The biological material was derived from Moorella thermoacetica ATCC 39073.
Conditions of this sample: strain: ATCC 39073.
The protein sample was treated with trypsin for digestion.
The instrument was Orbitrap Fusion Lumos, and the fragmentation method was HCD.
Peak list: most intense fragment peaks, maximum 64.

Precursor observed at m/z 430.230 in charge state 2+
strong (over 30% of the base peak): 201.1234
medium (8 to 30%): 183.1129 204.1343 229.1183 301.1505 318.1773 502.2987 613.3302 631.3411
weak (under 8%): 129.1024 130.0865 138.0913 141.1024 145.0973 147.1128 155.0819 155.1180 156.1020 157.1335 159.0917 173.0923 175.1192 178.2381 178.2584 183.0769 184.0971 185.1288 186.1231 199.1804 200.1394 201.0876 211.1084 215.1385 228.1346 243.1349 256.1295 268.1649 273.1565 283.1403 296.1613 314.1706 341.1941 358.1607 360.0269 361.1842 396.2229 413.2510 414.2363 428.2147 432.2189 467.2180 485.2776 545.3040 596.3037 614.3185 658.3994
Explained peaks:
  147.11 y1
  204.13 y2
  318.18 y3
  502.30 y5
  631.34 y6
  229.12 b2
  358.16 b3
  129.10 y1-H2O
  130.09 y1-NH3
  186.12 y2-H2O
  301.15 y3-NH3
  413.25 y4-H2O
  414.24 y4-NH3
  613.33 y6-H2O
  614.32 y6-NH3
  211.11 b2-H2O
  201.12 a2
  157.13 int AI-CO
  185.13 int AI
  200.14 int IN-CO
  215.14 int LE-CO
  228.13 int IN
  243.13 int LE
  428.21 int EAIN
Rank 1: DLEAINGK
Confidence in the match: almost certain
Calculated mass: 858.4447 Da; Cleavages seen: 5 of 7; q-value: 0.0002; Observed mass: 858.445 Da
Apparently also in the isolation window: EALLAADR (2+), giving y1 175.12, b2 201.09, b3 314.17, y3 361.18, y4 432.22, y5 545.30